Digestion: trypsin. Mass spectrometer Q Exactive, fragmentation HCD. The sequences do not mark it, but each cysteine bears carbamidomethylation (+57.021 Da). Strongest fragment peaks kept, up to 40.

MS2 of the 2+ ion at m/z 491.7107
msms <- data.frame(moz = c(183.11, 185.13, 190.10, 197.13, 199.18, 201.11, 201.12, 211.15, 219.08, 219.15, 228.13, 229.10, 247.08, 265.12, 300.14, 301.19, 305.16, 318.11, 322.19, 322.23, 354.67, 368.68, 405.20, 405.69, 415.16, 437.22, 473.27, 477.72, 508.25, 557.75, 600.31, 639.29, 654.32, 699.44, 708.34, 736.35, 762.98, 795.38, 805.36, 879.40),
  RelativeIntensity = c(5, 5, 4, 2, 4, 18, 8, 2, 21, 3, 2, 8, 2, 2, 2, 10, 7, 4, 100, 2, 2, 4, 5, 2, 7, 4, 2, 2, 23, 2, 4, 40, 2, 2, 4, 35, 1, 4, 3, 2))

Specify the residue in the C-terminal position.
The residue is arginine (R).

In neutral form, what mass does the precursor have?
M = (m/z − 1.00728) × 2 = 981.407 Da.

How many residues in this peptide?
8 residues.

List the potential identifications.
DMPMADFR (0.99)

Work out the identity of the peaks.
int. MP-CO 201.11
a2 219.08
int. MP 229.10
b2 247.08
int. PMA 300.14
y2-NH3 305.16
int. MAD 318.11
y2 322.19
y6²⁺ 368.68
int. PMAD 415.16
y3 437.22
y4 508.25
y5 639.29
y6 736.35

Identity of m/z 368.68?
The identity of the m/z 368.68 peak is y6²⁺: the last 6 residues (PMADFR), charge 2+.

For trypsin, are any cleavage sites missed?
No missed cleavages.

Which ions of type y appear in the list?
y2, y3, y4, y5 and y6.

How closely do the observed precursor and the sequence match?
The deviation from the calculated m/z of 491.7097 is +2.1 ppm.